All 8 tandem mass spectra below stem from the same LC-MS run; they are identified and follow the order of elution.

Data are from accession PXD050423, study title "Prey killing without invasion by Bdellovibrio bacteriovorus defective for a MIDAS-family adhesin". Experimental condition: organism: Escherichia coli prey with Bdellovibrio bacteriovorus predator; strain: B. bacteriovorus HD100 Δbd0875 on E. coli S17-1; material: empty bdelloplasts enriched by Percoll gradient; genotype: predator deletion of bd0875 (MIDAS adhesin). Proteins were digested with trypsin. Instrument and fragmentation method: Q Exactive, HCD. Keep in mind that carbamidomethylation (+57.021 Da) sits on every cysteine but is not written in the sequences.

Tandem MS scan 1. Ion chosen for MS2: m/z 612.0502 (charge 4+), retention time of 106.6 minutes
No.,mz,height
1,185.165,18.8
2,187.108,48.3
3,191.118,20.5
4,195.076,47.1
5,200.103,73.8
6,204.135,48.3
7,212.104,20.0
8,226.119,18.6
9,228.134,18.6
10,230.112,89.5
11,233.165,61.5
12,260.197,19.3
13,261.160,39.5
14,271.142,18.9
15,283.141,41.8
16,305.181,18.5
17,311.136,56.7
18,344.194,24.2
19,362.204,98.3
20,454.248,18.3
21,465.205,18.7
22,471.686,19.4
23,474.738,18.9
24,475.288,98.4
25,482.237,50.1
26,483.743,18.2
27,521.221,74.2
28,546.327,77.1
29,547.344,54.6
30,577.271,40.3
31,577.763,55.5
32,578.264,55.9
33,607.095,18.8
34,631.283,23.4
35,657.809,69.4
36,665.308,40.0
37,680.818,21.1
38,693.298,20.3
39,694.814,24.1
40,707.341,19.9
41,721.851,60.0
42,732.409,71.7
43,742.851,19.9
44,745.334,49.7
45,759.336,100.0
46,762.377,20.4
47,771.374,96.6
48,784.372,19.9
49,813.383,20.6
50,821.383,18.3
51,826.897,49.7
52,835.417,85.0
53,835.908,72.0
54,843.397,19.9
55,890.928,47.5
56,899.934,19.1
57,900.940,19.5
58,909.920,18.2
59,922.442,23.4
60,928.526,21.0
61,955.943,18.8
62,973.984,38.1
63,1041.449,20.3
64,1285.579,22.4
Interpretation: TQGAAAFEGAVIAYEPVWAIGTGK with a calcium ion in place of two protons (+37.947 Da); the site is not settled
Assignment confidence: strong, 90%
Peaks accounted for:
759.34 → b8-NH3+
475.29 → y5+
362.20 → y4+
230.11 → b2+
835.42 → y16++
546.33 → y6+
200.10 → internal GAA
732.41 → y7+
721.85 → y13++
482.24 → b6-H2O+
826.90 → y16-NH3++
187.11 → y2-NH3+
204.14 → y2+
890.93 → y17-H2O++
665.31 → y12++
344.19 → y4-H2O+
928.53 → y9+
762.38 → y14-H2O++
212.10 → b2-H2O+
899.93 → y17++
271.14 → internal GAAA
228.13 → internal GAV
305.18 → y3+
454.25 → internal PVWA

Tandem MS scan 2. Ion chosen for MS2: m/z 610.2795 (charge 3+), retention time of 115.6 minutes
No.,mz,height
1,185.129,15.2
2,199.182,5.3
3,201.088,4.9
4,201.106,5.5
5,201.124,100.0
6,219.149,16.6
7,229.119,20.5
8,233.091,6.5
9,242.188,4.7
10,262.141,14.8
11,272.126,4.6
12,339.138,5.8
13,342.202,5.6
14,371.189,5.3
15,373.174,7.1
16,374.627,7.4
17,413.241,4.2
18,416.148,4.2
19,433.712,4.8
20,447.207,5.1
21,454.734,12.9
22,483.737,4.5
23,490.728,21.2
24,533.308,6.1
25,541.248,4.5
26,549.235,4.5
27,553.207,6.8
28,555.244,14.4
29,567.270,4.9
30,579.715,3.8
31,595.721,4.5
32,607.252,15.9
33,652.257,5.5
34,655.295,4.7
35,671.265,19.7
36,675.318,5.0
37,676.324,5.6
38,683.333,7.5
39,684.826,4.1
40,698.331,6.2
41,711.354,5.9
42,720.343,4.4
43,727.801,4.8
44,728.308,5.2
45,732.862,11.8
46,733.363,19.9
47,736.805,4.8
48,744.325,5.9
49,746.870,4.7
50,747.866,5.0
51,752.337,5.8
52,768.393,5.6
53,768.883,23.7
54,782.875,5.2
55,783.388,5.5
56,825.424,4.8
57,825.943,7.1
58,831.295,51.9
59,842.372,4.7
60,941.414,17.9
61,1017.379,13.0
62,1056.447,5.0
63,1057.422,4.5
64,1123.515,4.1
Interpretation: DIIAILGMDELSEEDK and a calcium ion in place of two protons (+37.947 Da), position not fixed by the fragments
Assignment confidence: strong, 90%
Peaks accounted for:
201.12 → a2+
229.12 → b2+
607.25 → y5+
262.14 → y2+
373.17 → y3-H2O+
744.33 → y13++
342.20 → b3+
652.26 → y11++
595.72 → y10++
720.34 → y6+
413.24 → b4+

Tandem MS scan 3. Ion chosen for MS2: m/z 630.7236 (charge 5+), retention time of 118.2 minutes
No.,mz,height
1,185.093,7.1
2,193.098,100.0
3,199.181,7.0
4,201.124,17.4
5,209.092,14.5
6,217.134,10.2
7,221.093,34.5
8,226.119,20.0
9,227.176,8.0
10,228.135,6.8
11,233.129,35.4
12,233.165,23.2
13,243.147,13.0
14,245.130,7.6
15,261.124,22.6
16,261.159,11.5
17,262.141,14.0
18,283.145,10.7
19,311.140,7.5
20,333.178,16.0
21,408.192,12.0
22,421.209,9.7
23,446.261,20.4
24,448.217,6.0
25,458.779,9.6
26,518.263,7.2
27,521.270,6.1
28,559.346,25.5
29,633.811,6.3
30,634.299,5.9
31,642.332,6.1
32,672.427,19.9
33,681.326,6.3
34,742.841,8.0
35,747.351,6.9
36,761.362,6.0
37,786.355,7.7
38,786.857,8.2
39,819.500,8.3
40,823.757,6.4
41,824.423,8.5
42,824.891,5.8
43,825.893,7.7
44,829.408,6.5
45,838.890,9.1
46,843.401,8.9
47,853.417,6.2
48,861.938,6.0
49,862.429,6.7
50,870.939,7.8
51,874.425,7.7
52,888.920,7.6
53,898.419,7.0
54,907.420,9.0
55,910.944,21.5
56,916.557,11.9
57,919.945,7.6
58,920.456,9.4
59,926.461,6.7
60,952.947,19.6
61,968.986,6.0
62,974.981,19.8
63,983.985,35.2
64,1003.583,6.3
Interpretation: GYLSPYFINKPETGAVELESPFILLADK plus a potassium ion in place of a proton (+37.956 Da), site not determined
Assignment confidence: strong, 90%
Peaks accounted for:
193.10 → a2+
233.13 → internal PY-CO
983.99 → y18++
221.09 → b2+
559.35 → y5+
233.17 → internal FI-CO
261.12 → internal PY
446.26 → y4+
672.43 → y6+
974.98 → y18-H2O++
201.12 → internal LS
333.18 → y3+
262.14 → y2+
243.15 → internal NK
408.19 → internal PYF
916.56 → y8+
261.16 → internal FI
283.15 → internal YF-CO
217.13 → internal PF-CO
421.21 → b4+
458.78 → y8++
819.50 → y7+
227.18 → internal IL
870.94 → y16++
245.13 → internal PF
311.14 → internal YF
518.26 → b5+
185.09 → internal SP
199.18 → internal IL-CO
228.14 → internal IN
862.43 → y16-NH3++
926.46 → y17-H2O++
823.76 → y22+++
1003.58 → y9+
681.33 → b6+
642.33 → y11++
861.94 → y16-H2O++

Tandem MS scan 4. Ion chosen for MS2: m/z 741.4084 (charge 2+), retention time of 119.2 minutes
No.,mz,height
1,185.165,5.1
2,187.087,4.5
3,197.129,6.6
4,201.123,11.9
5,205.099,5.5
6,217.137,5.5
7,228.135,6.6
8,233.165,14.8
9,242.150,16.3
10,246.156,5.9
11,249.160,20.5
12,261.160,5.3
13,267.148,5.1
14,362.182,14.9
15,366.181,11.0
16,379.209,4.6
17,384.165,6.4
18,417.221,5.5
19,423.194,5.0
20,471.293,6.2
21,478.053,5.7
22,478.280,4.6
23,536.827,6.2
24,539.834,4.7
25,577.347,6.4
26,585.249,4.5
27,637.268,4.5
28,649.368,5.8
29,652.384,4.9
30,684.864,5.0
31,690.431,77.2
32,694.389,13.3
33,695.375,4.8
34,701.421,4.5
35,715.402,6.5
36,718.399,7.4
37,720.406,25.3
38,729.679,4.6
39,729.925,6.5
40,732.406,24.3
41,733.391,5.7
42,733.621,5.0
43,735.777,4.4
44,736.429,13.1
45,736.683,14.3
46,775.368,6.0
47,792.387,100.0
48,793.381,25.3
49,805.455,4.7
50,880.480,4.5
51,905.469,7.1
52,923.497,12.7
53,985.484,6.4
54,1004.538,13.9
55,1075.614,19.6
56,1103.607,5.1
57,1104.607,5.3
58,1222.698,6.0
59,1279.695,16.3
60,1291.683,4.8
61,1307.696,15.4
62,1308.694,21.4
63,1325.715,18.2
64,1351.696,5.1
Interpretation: LGGNSLLDLVVFGR with a sodium ion in place of a proton (+21.982 Da) (unlocalised)
Assignment confidence: strong, 90%
Peaks accounted for:
792.39 → b8+
690.43 → y6+
732.41 → precursor-H2O++
1308.69 → b13+ 13C
1075.61 → a11+
1279.70 → a13+
1307.70 → b13+
362.18 → y3-NH3+
1004.54 → b10+
923.50 → y8-NH3+
201.12 → internal SL
905.47 → b9+
228.14 → b3+
577.35 → y5+
775.37 → b8-NH3+
205.10 → internal FG
1104.61 → b11+ 13C
1351.70 → y13-NH3+
1103.61 → b11+
684.86 → y13++
478.28 → y4+
379.21 → y3+

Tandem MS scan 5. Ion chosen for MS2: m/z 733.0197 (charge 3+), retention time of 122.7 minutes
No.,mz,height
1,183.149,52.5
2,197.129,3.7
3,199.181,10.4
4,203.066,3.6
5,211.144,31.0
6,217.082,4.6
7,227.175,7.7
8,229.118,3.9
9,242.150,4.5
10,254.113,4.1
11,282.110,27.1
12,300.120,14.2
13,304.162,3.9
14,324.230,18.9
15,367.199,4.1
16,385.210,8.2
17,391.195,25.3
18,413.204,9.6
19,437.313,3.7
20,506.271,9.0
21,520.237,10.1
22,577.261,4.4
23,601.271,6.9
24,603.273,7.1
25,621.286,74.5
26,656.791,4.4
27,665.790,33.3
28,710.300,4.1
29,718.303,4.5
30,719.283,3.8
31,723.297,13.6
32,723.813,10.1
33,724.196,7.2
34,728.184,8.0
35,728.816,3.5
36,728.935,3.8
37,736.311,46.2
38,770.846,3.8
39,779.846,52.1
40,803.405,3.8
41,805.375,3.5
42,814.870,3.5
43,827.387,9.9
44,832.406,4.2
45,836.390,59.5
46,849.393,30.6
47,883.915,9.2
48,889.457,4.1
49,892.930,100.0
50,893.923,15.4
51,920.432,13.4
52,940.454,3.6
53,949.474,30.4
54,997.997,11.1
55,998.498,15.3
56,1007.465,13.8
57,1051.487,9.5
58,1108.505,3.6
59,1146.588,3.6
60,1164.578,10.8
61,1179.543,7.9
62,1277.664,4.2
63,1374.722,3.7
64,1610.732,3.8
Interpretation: DSPILILDEATSALDTESER and a sodium ion in place of a proton (+21.982 Da), position not fixed by the fragments
Assignment confidence: strong, 90%
Peaks accounted for:
892.93 → y16++
621.29 → y5+
836.39 → y15++
183.15 → internal PI-CO
779.85 → y14++
736.31 → y6+
211.14 → internal PI
849.39 → y7+
949.47 → y17++
282.11 → b3-H2O+
391.20 → y3+
324.23 → internal PIL
998.50 → y18++ 13C
300.12 → b3+
1007.47 → y9+
723.30 → y13++
920.43 → y8+
998.00 → y18++
199.18 → internal IL-CO
520.24 → y4+
827.39 → y15-H2O++
413.20 → b4+
883.92 → y16-H2O++
385.21 → a4+
1179.54 → y11+
227.18 → internal IL
603.27 → y5-H2O+
217.08 → internal DT
718.30 → y6-H2O+
889.46 → b8+
229.12 → internal LD
304.16 → y2+
770.85 → y14-H2O++
719.28 → y6-NH3+
437.31 → internal PILI
203.07 → b2+
1108.51 → y10+

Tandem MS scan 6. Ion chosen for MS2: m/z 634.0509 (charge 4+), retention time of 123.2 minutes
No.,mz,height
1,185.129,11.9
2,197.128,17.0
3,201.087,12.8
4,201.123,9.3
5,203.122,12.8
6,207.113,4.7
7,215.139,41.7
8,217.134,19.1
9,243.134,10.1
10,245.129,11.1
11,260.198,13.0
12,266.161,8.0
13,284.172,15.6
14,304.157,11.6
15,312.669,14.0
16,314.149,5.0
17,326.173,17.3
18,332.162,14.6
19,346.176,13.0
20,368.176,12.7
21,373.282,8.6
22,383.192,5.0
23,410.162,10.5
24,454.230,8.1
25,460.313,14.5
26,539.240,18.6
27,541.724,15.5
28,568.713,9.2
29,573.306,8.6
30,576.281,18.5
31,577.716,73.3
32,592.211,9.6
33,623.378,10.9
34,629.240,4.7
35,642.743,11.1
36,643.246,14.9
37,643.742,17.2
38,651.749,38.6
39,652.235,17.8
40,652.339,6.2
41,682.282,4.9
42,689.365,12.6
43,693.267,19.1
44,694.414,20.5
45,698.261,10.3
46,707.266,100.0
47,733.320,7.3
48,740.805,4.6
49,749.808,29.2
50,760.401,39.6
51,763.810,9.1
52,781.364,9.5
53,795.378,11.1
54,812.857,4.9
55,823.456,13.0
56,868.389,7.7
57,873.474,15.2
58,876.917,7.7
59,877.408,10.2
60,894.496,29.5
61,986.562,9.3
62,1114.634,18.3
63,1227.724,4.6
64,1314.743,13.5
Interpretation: MVHNGIEYGDMQLIAEAYSLLK, carrying a calcium ion in place of two protons (+37.947 Da) at an undetermined site
Assignment confidence: strong, 90%
Peaks accounted for:
707.27 → b12++
577.72 → b10++
215.14 → internal IE-CO
894.50 → y8+
694.41 → y6+
539.24 → b5+
460.31 → y4+
823.46 → y7+
260.20 → y2+
203.12 → a2+
201.09 → internal AE
368.18 → b3+
185.13 → internal IA
795.38 → y14++
623.38 → y5+
698.26 → b12-H2O++
243.13 → internal IE
781.36 → b7+
201.12 → internal SL
568.71 → b10-H2O++
763.81 → b13++
373.28 → y3+
876.92 → y15++

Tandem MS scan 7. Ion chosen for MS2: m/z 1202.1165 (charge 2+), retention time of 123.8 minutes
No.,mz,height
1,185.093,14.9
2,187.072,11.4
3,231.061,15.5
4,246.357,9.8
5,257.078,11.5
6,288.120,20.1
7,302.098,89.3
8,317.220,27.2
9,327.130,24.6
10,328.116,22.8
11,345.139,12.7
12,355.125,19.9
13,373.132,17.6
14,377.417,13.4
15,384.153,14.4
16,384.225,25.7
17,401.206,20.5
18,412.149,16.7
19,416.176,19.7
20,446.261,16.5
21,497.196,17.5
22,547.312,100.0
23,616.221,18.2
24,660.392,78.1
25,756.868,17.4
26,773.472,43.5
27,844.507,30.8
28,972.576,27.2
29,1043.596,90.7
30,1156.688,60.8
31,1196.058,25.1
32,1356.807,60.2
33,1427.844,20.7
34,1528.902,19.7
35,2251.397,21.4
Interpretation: AN[Deamidated]DAAGDGTTTATVLAQAIITEGLK
Assignment confidence: strong, 95%
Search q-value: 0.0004
Peaks accounted for:
547.31 → y5+
1043.60 → y10+
302.10 → b3+
660.39 → y6+
1156.69 → y11+
1356.81 → y13+
773.47 → y7+
844.51 → y8+
317.22 → y3+
972.58 → y9+
384.23 → internal LAQA
1427.84 → y14+
401.21 → internal ITEG
288.12 → internal TEG
355.13 → b4-H2O+
1528.90 → y15+
616.22 → b7+
373.13 → b4+
446.26 → y4+
231.06 → internal N[Deamidated]D
345.14 → a4+
187.07 → b2+

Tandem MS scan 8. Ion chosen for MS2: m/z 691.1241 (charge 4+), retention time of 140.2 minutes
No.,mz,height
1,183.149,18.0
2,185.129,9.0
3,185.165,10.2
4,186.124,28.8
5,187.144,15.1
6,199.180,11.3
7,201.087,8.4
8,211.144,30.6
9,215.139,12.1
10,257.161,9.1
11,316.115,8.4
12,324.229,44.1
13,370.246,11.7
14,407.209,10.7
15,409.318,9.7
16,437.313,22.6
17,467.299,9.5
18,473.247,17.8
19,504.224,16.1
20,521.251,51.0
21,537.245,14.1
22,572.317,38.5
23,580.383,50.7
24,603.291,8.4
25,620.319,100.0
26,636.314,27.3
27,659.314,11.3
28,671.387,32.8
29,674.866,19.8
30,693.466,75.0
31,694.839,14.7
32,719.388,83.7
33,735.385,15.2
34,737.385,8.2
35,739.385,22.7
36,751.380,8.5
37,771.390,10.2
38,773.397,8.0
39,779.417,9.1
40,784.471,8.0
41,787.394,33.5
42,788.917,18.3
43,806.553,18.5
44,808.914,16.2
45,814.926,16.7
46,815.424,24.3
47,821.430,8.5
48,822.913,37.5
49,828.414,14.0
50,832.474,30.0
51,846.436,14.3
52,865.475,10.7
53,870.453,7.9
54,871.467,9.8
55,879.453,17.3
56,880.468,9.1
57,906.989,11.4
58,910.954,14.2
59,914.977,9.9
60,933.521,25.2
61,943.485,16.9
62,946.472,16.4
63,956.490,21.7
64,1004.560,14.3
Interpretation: AGKPLLIIAEDVEGEALATLVVNTMR plus a potassium ion in place of a proton (+37.956 Da), site not determined
Assignment confidence: strong, 90%
Peaks accounted for:
620.32 → y5+
719.39 → y6+
693.47 → b7+
521.25 → y4+
580.38 → b6+
324.23 → internal PLL
822.91 → b16++
787.39 → b15++
211.14 → internal PL
832.47 → y7+
186.12 → internal GK
933.52 → y8+
437.31 → internal PLLI
956.49 → b19-H2O++
806.55 → b8+
183.15 → internal PL-CO
879.45 → b17++
504.22 → y4-NH3+
187.14 → internal TL-CO
1004.56 → y9+
215.14 → internal TL
407.21 → y3+
914.98 → b18++
467.30 → b5+
257.16 → b3+
185.13 → internal IA
316.12 → internal AED
201.09 → internal AE
603.29 → y5-NH3+
870.45 → b17-H2O++